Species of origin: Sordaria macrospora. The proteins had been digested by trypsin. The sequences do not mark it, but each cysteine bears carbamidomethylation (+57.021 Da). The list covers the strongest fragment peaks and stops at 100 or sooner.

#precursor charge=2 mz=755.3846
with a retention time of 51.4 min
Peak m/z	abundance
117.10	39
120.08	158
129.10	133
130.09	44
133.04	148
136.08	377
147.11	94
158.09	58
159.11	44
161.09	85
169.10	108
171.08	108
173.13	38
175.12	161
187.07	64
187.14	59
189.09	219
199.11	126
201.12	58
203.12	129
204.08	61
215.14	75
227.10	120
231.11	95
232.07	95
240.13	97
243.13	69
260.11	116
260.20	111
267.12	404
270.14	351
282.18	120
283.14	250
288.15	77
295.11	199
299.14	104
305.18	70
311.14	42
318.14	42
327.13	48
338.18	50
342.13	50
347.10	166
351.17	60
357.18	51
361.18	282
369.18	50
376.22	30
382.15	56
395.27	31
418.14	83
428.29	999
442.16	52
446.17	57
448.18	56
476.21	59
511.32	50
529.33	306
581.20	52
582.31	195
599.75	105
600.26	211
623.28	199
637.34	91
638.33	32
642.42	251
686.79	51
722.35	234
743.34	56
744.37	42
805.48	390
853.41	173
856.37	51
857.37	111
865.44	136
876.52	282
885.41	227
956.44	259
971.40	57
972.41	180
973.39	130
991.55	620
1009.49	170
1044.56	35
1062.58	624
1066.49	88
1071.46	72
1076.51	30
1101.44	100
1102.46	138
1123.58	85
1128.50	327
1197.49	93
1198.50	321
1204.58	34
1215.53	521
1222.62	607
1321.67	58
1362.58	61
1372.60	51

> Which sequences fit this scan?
{"TSVCADAYLTPAIK": "99%"}

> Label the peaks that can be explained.
129.10 -> y1-H2O; 130.09 -> y1-NH3; 133.04 -> immonium C(cam); 136.08 -> immonium Y; 147.11 -> y1; 161.09 -> a2; 171.08 -> b2-H2O; 189.09 -> b2; 260.20 -> y2; 270.14 -> b3-H2O; 282.18 -> internal PAI; 288.15 -> b3; 347.10 -> internal CAD; 428.29 -> y4; 446.17 -> internal VCAD; 448.18 -> b4; 511.32 -> y5-H2O; 529.33 -> y5; 642.42 -> y6; 805.48 -> y7; 876.52 -> y8; 991.55 -> y9; 1044.56 -> y10-H2O; 1062.58 -> y10; 1222.62 -> y11

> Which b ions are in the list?
b2, b3 and b4.

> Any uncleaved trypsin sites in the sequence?
None.

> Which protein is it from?
5-oxoprolinase (SMACR_03136, A0A8S8ZXX1), residues 252 to 265.